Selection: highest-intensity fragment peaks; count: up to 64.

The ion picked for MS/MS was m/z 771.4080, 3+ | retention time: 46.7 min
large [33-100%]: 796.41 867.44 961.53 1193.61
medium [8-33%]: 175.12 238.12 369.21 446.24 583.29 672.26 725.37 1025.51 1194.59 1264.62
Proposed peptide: SAPPTTPVPTVAPASAAAAAHAAER, 0.90
Theoretical neutral mass: 2311.1921 Da
Explained intensity: 78%
Bonds covered: 9 of 24
Ion assignments:
175.12 → y1
238.12 → b3-H2O
369.21 → PTVA internal
446.24 → y4
583.29 → y5
725.37 → y7
796.41 → y8
867.44 → y9
1025.51 → y11
1193.61 → y13
1264.62 → y14

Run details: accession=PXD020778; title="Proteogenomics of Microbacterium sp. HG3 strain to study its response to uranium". The sample was sourced from Microbacterium sp. Experimental condition: strain: HG3. The digest was prepared with trypsin. Source instrument: Q Exactive HF.